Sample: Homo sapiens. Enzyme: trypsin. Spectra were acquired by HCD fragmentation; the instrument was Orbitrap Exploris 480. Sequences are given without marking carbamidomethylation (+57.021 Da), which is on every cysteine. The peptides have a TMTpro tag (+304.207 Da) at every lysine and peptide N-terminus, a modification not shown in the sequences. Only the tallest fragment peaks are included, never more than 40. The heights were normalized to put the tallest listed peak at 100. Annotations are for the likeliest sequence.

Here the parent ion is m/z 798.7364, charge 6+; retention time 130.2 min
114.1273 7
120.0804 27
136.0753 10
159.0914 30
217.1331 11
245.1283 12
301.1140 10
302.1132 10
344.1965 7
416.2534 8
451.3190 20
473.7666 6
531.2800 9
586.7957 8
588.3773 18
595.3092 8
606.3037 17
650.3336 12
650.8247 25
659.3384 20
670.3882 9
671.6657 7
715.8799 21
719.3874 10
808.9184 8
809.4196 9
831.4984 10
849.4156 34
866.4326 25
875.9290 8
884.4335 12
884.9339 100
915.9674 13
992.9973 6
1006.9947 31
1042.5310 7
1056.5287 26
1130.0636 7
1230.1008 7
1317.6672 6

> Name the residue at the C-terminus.
That is lysine (K).

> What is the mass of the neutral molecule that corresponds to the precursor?
It is 4786.375 Da, since (m/z − 1.00728) × 6 gives that value.

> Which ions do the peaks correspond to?
m/z 120.08: F immonium
m/z 136.08: Y immonium
m/z 159.09: W immonium
m/z 217.13: internal PF-CO
m/z 245.13: internal PF
m/z 301.11: internal NAD
m/z 302.11: internal DW
m/z 344.20: internal PFV
m/z 416.25: y5²⁺
m/z 451.32: y1
m/z 473.77: y6²⁺
m/z 531.28: y7²⁺
m/z 586.80: y8-NH3²⁺
m/z 588.38: y2
m/z 595.31: y8²⁺
m/z 606.30: b3
m/z 650.33: y9-H2O²⁺
m/z 650.82: y9-NH3²⁺
m/z 659.34: y9²⁺
m/z 670.39: b7²⁺
m/z 715.88: y10²⁺
m/z 719.39: b4
m/z 808.92: y11²⁺
m/z 809.42: y11²⁺ 13C
m/z 831.50: y5
m/z 849.42: b9²⁺
m/z 866.43: y12²⁺
m/z 875.93: b10-H2O²⁺
m/z 884.93: b10²⁺
m/z 915.97: y13²⁺
m/z 1006.99: b12²⁺
m/z 1056.53: b13²⁺
m/z 1130.06: b14²⁺
m/z 1230.10: b16²⁺
m/z 1317.67: y9

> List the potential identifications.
{"EGDLSTKY[Phospho]DAPFVFAEVNADVVDWIQQDDGSVHK": "99%"}

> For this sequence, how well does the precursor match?
From the calculated m/z, 798.7344, an error of +2.5 ppm follows.